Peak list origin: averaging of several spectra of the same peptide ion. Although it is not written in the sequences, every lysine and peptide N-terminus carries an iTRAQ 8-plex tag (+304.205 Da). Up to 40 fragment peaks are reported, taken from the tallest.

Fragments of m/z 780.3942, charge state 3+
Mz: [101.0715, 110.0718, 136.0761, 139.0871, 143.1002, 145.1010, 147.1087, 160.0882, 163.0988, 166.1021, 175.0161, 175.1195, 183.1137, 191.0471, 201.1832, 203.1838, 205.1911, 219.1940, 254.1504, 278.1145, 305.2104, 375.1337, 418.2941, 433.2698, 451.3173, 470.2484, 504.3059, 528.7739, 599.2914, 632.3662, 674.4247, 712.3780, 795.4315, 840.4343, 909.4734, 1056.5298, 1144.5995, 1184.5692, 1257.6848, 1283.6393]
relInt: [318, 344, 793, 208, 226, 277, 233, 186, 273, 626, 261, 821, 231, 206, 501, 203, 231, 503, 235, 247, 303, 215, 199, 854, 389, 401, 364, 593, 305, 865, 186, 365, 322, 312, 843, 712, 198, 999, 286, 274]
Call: QAQYNFVGASEQLESAHR (99%)
Calculated monoisotopic mass: 2338.1609 Da
Share of listed intensity explained: 58%
Backbone bonds with an ion: 12 of 17
Protein's organism: Escherichia coli
Stretches of unproven order: G8-E11, S15-H17
Fragment matches: 101.0715: Q immonium, 110.0718: H immonium, 136.0761: Y immonium, 175.1195: y1, 278.1145: int YN, 305.2104: intact tag, 433.2698: b1, 470.2484: y4, 504.3059: b2, 599.2914: y5, 632.3662: b3, 712.3780: y6, 795.4315: b4, 840.4343: y7, 909.4734: b5, 1056.5298: b6, 1184.5692: y11

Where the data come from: The specimen is from Escherichia coli. Fragment ions were generated by HCD.